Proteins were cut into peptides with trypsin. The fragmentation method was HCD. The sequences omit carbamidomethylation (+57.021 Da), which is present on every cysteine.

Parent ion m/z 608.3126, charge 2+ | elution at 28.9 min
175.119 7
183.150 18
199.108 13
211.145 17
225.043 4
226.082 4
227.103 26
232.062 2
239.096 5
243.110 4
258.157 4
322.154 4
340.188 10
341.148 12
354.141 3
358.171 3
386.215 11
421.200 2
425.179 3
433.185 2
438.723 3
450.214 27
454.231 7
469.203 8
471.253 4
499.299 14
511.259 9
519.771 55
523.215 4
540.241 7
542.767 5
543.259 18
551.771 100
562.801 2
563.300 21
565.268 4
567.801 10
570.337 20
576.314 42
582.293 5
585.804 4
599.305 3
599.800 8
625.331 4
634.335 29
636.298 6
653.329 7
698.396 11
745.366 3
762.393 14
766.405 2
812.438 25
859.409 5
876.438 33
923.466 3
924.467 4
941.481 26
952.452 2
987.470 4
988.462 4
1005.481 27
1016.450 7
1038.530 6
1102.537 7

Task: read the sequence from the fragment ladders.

The precursor ion (m/z 608.3126, charge 2+) has a neutral mass of 1214.611 Da.

y ladder, starting at 19.018 for water plus a proton, read from the C-terminus:
y1 175.119: +156.101 = R
y2 322.154: +147.035 = M(+15.99)
y3 450.214: +128.060 = Q
y4 563.300: +113.086 = L/I
y5 634.335: +71.035 = A
y6 762.393: +128.058 = Q
y7 876.438: +114.045 = N
y8 1005.481: +129.043 = E
y9 1102.537: +97.056 = P
The gap from the last y ion to the whole peptide (MH+) is 113.08, which corresponds to L/I

b ladder, read from the N-terminal end, beginning with a proton (1.007):
b2 211.145: +210.138 = possibly L/I + P
b3 340.188: +129.043 = E
b4 454.231: +114.043 = N
b5 582.293: +128.062 = Q
b6 653.329: +71.036 = A
b7 766.405: +113.076 = L/I
The gap from the last b ion to the whole peptide (MH+, less water) is 431.20, which corresponds to residues not identified by this step

Peptide: LPENQAIQM(+15.99)R | calculated mass: 1214.608 Da. These steps cannot tell L from I.

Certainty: very high, 99%
Peak labels: 175.12 -> y1 | 183.15 -> a2 | 199.11 -> internal PE-CO | 211.15 -> b2 | 227.10 -> internal PE | 243.11 -> internal NQ | 258.16 -> y2-CH4SO | 322.15 -> y2 | 340.19 -> b3 | 341.15 -> internal PEN | 386.22 -> y3-CH4SO | 433.19 -> y3-NH3 | 438.72 -> y7^2 | 450.21 -> y3 | 454.23 -> b4 | 469.20 -> internal PENQ | 499.30 -> y4-CH4SO | 519.77 -> y9-CH4SO^2 | 540.24 -> internal PENQA | 542.77 -> y9-H2O^2 | 543.26 -> y9-NH3^2 | 551.77 -> y9^2 | 563.30 -> y4 | 565.27 -> b5-NH3 | 570.34 -> y5-CH4SO | 576.31 -> p-CH4SO^2 | 582.29 -> b5 | 599.31 -> p-H2O^2 | 599.80 -> p-NH3^2 | 625.33 -> a6 | 634.34 -> y5 | 636.30 -> b6-NH3 | 653.33 -> b6 | 698.40 -> y6-CH4SO | 745.37 -> y6-NH3 | 762.39 -> y6 | 766.41 -> b7 | 812.44 -> y7-CH4SO | 859.41 -> y7-NH3 | 876.44 -> y7 | 941.48 -> y8-CH4SO | 987.47 -> y8-H2O | 988.46 -> y8-NH3 | 1005.48 -> y8 | 1038.53 -> y9-CH4SO | 1102.54 -> y9